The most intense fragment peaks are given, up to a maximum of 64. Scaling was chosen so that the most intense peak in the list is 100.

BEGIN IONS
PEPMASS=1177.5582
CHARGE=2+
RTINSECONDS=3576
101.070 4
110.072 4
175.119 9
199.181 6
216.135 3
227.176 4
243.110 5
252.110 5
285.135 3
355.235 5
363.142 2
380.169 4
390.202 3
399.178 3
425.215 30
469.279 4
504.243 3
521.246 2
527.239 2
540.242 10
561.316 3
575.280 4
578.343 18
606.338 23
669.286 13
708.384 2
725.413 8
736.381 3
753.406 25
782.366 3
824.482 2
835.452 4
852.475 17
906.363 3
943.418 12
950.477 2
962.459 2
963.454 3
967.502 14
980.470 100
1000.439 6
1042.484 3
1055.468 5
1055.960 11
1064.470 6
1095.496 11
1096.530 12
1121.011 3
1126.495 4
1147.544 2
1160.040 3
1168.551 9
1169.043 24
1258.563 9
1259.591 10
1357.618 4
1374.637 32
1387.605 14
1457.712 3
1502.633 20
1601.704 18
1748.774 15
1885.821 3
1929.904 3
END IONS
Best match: LIQNHFVDEYDPTIEDSYR (near certain, 99%)
Modifications: none
Molecular formula: C105H152N26O36
Calculated mass: 2353.0863 Da
Specificity: one end was not made by the enzyme
Stretches of unproven order: P12-T13, S17-Y18
Assigned peaks: 175.119 y1+ +R | 425.215 y3+ +SY | 540.242 y4+ +D | 669.286 y5+ +E | 782.366 y6+ +I | 980.470 y8+ +PT | 1095.496 y9+ +D | 1258.563 y10+ +Y | 1387.605 y11+ +E | 1502.633 y12+ +D | 1601.704 y13+ +V | 1748.774 y14+ +F | 1885.821 y15+ +H | 943.418 y15++ | 1000.439 y16++ +N | 1064.470 y17++ +Q | 1121.011 y18++ +I | 227.176 b2+ +LI | 355.235 b3+ +Q | 469.279 b4+ +N | 606.338 b5+ +H | 753.406 b6+ +F | 852.475 b7+ +V | 967.502 b8+ +D | 1374.637 b11+ +EYD | 1929.904 b16+ | 962.459 y8-H2O+ | 1055.468 y17-H2O++ | 1055.960 y17-NH3++ | 736.381 b6-NH3+ | 835.452 b7-NH3+ | 950.477 b8-NH3+ | 1357.618 b11-NH3+ | 199.181 a2+ | 578.343 a5+ | 725.413 a6+ | 824.482 a7+ | 1168.551 precursor-H2O++ | 1169.043 precursor-NH3++ | 243.110 int. QN | 252.110 int. NH | 285.135 int. HF | 380.169 int. QNH | 399.178 int. NHF | 527.239 int. QNHF | 101.070 imm. Q | 110.072 imm. H | 963.454 y8-H2O+ 13C

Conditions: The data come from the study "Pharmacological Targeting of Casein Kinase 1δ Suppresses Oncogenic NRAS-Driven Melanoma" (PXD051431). Source species: Homo sapiens. The study asks how oncogenic NRAS Q61 mutants are stabilised in melanoma and identifies CK1δ and the deubiquitinase USP46 as regulators. Tandem affinity purification coupled to mass spectrometry was used to find interactors of FLAG-S-tagged NRAS Q61R and USP46, compared with an empty vector control, in melanoma cells. Recorded for this sample: strain: SK-MEL-103; material: cells; treatment: bait: FLAG-S-NRAS Q61R; extract: tandem affinity purification (anti-FLAG then S-protein). The enzyme used for digestion was trypsin. The peptide ions were fragmented by HCD; the mass spectrometer was Q Exactive.